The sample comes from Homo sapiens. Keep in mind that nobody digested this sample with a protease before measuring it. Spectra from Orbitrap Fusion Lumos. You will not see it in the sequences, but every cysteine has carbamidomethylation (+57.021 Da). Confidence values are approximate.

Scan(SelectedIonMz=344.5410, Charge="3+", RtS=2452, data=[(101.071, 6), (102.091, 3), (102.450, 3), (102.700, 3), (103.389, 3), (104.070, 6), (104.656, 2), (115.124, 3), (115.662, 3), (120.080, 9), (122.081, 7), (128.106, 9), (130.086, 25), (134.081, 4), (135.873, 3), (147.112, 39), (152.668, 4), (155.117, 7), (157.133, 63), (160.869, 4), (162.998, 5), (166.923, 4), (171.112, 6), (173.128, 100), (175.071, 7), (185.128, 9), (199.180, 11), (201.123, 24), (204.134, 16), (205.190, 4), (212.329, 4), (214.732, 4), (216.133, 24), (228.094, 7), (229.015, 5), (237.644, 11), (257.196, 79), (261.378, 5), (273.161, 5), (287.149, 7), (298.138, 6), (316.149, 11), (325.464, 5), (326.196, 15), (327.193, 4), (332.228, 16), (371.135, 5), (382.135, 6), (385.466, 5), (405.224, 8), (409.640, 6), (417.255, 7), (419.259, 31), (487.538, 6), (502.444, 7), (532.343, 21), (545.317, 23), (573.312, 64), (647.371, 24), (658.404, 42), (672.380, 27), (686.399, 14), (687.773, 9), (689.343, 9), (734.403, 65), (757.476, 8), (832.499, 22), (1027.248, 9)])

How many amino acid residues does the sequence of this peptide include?
It has 10 residues.

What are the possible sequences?
ALLSDISKGK (0.99)

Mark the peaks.
147.112 y1, 204.134 y2, 332.228 y3, 419.259 y4, 532.343 y5, 647.371 y6, 734.403 y7, 185.128 b2, 130.086 y1-NH3, 157.133 a2, 298.138 internal LSD-H2O, 316.149 internal LSD